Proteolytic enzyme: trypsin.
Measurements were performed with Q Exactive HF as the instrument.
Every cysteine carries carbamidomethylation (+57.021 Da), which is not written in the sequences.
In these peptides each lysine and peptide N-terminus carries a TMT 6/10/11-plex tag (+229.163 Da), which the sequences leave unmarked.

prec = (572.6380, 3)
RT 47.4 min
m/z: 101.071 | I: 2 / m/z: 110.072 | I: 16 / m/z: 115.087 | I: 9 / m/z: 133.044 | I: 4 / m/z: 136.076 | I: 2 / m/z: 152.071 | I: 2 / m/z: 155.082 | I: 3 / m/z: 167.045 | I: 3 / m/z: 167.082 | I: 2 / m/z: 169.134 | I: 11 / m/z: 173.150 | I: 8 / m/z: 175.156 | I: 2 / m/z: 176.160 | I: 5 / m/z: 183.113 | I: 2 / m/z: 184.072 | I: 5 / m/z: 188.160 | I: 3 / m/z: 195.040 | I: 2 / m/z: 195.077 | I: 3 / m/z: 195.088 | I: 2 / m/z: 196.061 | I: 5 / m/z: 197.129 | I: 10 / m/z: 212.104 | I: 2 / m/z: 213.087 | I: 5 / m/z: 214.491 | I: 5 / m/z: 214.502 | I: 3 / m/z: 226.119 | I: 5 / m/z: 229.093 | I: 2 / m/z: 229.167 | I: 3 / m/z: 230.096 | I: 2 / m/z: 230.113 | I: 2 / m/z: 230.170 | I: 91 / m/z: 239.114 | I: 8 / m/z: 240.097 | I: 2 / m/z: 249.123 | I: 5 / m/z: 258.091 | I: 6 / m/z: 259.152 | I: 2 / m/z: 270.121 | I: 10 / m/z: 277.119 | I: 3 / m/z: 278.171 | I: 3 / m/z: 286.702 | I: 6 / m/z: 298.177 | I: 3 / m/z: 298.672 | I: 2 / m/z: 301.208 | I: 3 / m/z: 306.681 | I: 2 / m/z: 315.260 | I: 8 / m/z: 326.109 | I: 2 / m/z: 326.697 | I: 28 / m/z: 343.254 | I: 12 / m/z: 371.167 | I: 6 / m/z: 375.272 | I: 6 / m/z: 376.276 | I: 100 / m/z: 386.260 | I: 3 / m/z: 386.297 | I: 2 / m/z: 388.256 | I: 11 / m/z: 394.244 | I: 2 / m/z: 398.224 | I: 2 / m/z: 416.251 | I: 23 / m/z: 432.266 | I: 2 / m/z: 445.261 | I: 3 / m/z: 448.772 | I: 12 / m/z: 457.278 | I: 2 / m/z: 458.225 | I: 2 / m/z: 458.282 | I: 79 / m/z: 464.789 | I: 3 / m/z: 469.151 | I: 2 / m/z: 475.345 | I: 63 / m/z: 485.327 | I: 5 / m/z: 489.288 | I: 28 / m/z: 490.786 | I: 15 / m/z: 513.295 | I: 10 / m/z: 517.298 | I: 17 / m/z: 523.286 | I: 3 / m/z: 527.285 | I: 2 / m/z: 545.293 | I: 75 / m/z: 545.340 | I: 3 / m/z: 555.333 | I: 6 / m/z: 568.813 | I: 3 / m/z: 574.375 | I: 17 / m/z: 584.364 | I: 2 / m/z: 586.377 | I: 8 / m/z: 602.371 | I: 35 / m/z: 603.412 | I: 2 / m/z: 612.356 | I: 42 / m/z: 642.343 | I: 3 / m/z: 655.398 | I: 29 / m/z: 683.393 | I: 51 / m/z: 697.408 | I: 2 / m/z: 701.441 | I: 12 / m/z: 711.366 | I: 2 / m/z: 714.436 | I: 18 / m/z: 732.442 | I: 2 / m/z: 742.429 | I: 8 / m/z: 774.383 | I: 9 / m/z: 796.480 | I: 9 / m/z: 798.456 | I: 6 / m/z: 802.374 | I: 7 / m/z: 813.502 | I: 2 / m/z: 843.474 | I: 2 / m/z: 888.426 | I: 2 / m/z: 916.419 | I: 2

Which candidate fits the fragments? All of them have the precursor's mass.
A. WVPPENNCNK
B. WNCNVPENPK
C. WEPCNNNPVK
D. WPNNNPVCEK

C, which is WEPCNNNPVK. Totals of matched b and y ions: 2 for A, 2 for B, 8 for C and 3 for D.

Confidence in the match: 0.99
Peak assignments: 133.044: immonium C(cam), 230.170: intact tag, 286.702: y(3)++, 376.276: y(1), 388.256: a(1), 416.251: b(1), 475.345: y(2), 517.298: a(2), 527.285: b(2)-H2O, 545.293: b(2), 642.343: b(3), 774.383: a(4), 802.374: b(4), 888.426: a(5), 916.419: b(5)